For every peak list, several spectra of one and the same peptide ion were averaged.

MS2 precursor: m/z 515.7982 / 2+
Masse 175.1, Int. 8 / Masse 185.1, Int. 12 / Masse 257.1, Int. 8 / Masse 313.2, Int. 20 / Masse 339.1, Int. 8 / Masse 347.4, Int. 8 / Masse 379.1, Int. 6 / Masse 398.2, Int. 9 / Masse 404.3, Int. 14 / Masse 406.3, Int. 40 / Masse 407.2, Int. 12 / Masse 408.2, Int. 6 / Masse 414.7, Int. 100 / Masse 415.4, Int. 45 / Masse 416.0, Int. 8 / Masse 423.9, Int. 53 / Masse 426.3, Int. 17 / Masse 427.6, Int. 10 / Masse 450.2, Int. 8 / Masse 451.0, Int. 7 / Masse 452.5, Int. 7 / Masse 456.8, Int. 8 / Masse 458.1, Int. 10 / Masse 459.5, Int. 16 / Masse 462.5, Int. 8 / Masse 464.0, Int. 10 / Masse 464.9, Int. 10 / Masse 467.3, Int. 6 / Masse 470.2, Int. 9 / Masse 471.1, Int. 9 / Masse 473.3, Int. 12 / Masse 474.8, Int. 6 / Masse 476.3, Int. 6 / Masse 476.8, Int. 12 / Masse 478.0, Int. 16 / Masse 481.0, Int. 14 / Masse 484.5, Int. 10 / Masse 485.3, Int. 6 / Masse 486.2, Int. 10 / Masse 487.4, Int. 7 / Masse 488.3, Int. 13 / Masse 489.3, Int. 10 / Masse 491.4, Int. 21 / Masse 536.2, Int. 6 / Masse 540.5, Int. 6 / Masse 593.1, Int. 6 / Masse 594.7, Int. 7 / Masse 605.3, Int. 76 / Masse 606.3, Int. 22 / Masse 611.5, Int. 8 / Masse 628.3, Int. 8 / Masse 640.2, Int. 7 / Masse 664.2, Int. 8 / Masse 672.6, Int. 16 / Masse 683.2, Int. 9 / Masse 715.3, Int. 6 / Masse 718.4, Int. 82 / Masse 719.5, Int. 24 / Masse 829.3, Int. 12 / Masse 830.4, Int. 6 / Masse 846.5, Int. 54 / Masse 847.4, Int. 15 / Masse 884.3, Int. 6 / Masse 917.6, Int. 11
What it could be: {"LAQLNSGSLK": "99%"}
Cleavages seen: 7 of 9; Protein's organism: Schizosaccharomyces pombe
Peak assignments: 347.4 y_3, 404.3 y_4, 491.4 y_5, 605.3 y_6, 718.4 y_7, 846.5 y_8, 423.9 y_8^2, 917.6 y_9, 459.5 y_9^2, 185.1 b_2, 313.2 b_3, 426.3 b_4, 473.3 y_5-H2O, 606.3 y_6 13C, 719.5 y_7 13C, 847.4 y_8 13C

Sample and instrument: Taxon: Schizosaccharomyces pombe. Fragmented using CID. Expect fragment mass errors of up to 0.5 m/z.